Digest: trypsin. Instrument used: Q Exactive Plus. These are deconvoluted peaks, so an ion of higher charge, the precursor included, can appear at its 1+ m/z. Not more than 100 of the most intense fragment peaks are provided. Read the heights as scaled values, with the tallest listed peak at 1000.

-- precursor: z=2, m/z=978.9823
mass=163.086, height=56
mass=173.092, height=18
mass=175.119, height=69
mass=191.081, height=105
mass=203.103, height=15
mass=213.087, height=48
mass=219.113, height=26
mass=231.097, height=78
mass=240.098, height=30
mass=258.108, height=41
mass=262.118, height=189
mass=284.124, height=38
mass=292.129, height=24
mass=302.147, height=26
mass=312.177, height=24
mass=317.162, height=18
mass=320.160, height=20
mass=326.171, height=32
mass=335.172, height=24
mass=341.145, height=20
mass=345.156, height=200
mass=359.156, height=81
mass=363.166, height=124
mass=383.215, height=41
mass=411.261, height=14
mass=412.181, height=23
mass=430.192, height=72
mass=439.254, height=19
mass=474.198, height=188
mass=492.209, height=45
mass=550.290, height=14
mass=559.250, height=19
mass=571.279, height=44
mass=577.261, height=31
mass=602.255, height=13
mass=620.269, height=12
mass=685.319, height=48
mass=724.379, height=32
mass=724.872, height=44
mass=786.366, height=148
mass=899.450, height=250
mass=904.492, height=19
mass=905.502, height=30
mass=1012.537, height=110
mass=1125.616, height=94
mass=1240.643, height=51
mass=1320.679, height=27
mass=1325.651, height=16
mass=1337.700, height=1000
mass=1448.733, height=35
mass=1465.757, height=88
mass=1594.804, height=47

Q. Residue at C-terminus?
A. Arginine (R).

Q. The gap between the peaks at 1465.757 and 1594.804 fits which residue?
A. The gap is 129.047, which matches glutamate (E), residue mass 129.043.

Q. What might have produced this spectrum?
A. (carb)-FATEQPDLILTNGMAHR
Certainty: good, 85%

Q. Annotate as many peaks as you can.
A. {"a(1)": 163.09, "internal-AT": 173.09, "y(1)": 175.12, "b(1)": 191.08, "internal-TE-CO": 203.10, "internal-PD": 213.09, "internal-TE": 231.10, "internal-EQ-H2O": 240.10, "internal-EQ": 258.11, "b(2)": 262.12, "y(2)": 312.18, "internal-PDL": 326.17, "a(3)": 335.17, "internal-QPD": 341.15, "b(3)-H2O": 345.16, "internal-TEQ": 359.16, "b(3)": 363.17, "y(3)": 383.22, "internal-ATEQ": 430.19, "internal-PDLI": 439.25, "b(4)-H2O": 474.20, "b(4)": 492.21, "y(5)": 571.28, "b(5)-H2O": 602.26, "b(5)": 620.27, "y(6)": 685.32, "y(13)-H2O^2+": 724.38, "y(13)-NH3^2+": 724.87, "y(7)": 786.37, "y(8)": 899.45, "y(9)": 1012.54, "y(10)": 1125.62, "y(11)": 1240.64, "y(12)-NH3": 1320.68, "y(12)": 1337.70, "y(13)-NH3": 1448.73, "y(13)": 1465.76, "y(14)": 1594.80}

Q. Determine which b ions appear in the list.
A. b1, b2, b3, b4 and b5.